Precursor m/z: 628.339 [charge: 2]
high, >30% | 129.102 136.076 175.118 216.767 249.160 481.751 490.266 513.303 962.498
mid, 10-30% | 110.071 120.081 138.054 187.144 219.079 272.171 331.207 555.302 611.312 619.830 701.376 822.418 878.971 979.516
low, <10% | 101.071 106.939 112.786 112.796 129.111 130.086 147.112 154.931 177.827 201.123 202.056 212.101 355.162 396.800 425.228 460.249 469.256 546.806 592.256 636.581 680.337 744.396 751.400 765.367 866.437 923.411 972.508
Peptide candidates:
* YIPNGRPWPR [near certain]
Mods: none | Chemical formula: C59H86N18O13 | Share of listed intensity explained: 53% | Cleavages seen: 5 of 9 | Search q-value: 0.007 | Protein match: RNA-binding motif, single-stranded-interacting protein 1 (Rbms1, Q91W59) | Protein's organism: Mus musculus | Measured neutral mass: 1254.663 Da
Ion assignments:
136.08: immonium Y
175.12: y(1)
212.10: int(PN)
249.16: a(2)
272.17: y(2)
425.23: int(PNGR)
481.75: y(8)-NH3++
490.27: y(8)++
546.81: y(9)++
555.30: y(4)
619.83: precursor-NH3++
701.38: b(6)
751.40: y(6)-NH3
962.50: y(8)-NH3
979.52: y(8)

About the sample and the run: Sample species: Mus musculus. Sample details: strain: NRAS-mutated mouse melanoma cells; material: cultured melanoma cells; medium: HAM F-12 with 10% fetal bovine serum; extract: anti-ARAF immunoprecipitation, on-bead tryptic digest. Digestion of the proteins employed trypsin. Instrument used: Q Exactive HF-X. Fragmentation used: HCD.